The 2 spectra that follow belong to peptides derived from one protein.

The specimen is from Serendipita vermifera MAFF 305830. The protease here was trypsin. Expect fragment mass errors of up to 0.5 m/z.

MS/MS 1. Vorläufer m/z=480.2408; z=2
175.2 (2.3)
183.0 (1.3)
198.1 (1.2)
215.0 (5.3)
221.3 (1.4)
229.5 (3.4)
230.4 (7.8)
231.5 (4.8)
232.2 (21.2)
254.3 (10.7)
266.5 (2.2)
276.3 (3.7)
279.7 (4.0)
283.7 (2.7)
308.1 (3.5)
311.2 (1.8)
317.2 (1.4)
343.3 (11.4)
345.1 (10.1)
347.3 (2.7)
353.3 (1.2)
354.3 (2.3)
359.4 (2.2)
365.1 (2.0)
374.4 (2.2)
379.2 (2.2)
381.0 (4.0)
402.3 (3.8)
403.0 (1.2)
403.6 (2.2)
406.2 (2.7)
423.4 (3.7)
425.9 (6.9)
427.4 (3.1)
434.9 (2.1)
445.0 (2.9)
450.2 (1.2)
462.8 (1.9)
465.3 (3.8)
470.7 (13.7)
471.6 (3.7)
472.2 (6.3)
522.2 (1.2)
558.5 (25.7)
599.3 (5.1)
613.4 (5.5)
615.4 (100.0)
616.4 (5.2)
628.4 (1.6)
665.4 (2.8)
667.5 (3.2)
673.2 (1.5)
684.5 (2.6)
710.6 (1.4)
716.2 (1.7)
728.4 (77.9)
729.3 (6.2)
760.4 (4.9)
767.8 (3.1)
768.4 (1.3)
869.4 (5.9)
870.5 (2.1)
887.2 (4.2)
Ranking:
- AC[Carbamidomethyl]IGPNATR (0.99)
Peak assignments: [(175.2, "y1+"), (232.2, "b2+"), (276.3, "y2+"), (345.1, "b3+"), (347.3, "y3+"), (402.3, "b4+"), (558.5, "y5+"), (613.4, "b6+"), (615.4, "y6+"), (616.4, "y6+ iso1"), (667.5, "b7-NH3+"), (684.5, "b7+"), (728.4, "y7+"), (729.3, "y7+ iso1")]

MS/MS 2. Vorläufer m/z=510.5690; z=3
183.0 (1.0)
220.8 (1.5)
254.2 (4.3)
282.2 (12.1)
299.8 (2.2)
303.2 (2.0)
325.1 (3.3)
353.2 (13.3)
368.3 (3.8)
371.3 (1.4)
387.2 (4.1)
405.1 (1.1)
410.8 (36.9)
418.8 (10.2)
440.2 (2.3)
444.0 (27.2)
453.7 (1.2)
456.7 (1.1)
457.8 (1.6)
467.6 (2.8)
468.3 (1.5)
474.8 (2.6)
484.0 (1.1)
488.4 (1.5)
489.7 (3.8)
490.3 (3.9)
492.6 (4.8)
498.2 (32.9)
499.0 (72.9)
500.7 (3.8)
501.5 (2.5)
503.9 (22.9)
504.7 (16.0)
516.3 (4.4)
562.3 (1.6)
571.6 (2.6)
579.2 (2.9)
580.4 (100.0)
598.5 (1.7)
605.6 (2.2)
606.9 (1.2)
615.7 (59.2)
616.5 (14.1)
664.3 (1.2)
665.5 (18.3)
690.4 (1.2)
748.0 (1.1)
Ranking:
- EAVAYC[Carbamidomethyl]THGTHGAR (0.99)
Peak assignments: [(282.2, "b3-H2O+"), (299.8, "y6++"), (303.2, "y3+"), (353.2, "b4-H2O+"), (368.3, "y7++"), (410.8, "y11+++"), (418.8, "y8++"), (440.2, "y4+"), (444.0, "y12+++"), (499.0, "y9++"), (516.3, "b5-H2O+"), (580.4, "y10++"), (615.7, "y11++"), (665.5, "y12++")]

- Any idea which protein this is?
  Carbohydrate-binding module family 13 protein (M408DRAFT_26567, A0A0C2WEV1).

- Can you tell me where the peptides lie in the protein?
  EAVAYCTHGTHGAR (219-232), ACIGPNATR (316-324).

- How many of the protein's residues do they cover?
  23 of 400 residues covered (6%).